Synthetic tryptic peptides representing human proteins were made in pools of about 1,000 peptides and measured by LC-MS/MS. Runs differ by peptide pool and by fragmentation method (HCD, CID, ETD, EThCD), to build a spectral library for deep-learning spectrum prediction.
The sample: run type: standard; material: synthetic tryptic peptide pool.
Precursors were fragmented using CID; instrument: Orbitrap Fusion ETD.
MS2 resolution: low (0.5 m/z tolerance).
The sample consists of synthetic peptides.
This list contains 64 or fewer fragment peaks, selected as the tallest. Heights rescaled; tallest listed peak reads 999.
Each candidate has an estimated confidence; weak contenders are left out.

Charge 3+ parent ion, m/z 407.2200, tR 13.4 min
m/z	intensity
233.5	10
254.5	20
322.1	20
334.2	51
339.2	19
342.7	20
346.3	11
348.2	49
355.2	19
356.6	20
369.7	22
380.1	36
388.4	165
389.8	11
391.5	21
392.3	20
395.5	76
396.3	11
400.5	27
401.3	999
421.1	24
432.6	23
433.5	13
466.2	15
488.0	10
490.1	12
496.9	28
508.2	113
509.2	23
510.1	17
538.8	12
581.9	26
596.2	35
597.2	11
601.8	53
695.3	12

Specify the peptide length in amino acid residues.
The peptide is 10 residues long.

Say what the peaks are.
y2 +M(ox)R at 322.1 | y3 +V at 421.1 | y4 +S at 508.2 | y7 2+ +KEV at 432.6 | y8 2+ +Q at 496.9 | b6 2+ at 356.6 | p-H2O 3+ at 401.3 | y4 isotope at 509.2

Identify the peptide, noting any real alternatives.
QVQKEVSVM(ox)R (0.99)

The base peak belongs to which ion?
mz=401.3; ion=p-H2O 3+; description=the whole peptide after loss of water

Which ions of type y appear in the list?
y2, y3, y4, y7 and y8.